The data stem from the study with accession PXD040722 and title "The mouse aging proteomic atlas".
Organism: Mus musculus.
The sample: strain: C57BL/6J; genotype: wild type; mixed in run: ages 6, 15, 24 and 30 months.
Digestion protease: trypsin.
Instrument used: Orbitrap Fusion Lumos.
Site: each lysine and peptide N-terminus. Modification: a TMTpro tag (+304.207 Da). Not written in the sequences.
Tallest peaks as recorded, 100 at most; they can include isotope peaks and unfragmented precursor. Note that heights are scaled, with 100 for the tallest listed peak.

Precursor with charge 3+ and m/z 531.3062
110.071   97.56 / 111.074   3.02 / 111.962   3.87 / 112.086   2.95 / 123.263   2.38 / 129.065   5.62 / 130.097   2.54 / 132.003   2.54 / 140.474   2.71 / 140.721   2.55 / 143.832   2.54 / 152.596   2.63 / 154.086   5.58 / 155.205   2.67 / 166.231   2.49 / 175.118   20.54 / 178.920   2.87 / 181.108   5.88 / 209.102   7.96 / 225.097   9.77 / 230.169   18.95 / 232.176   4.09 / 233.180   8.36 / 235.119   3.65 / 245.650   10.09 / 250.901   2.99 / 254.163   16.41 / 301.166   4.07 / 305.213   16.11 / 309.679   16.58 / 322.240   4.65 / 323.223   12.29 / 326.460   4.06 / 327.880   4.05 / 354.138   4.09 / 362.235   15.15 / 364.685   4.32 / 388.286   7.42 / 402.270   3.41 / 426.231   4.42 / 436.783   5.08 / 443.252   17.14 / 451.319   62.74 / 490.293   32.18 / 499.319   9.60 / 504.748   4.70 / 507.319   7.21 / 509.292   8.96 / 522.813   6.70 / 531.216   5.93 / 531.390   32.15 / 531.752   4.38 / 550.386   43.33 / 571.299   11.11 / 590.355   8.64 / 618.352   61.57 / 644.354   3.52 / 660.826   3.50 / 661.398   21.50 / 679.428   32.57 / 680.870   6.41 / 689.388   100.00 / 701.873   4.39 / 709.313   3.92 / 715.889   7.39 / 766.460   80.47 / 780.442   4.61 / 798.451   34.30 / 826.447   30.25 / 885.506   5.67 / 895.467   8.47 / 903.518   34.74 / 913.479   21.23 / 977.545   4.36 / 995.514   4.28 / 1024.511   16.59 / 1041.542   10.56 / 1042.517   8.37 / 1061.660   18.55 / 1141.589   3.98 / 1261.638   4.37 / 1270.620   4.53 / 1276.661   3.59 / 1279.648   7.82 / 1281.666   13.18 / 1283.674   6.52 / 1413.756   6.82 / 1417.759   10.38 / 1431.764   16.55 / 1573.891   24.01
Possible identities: {"GQQAHSEVK": "almost certain"}
Molecular formula: C56[13C]14H116N16[15N]4O21; Matched intensity: 63%; Bond coverage: 8 of 8; From protein: Obscurin (Obscn, A2AAJ9); Species: Mus musculus; Observed mass: 1590.897 Da
Peak annotations: 110.071 = imm(H), 111.074 = imm(H) iso1, 181.108 = int AH-28, 209.102 = int AH, 225.097 = int HS, 305.213 = tag ion, 354.138 = int HSE, 362.235 = b1, 451.319 = y1, 490.293 = b2, 550.386 = y2, 571.299 = b8(2+), 590.355 = a3, 618.352 = b3, 661.398 = a4, 679.428 = y3, 689.388 = b4, 766.460 = y4, 798.451 = a5, 826.447 = b5, 885.506 = y5-18, 895.467 = b6-18, 903.518 = y5, 913.479 = b6, 1024.511 = b7-18, 1042.517 = b7, 1141.589 = b8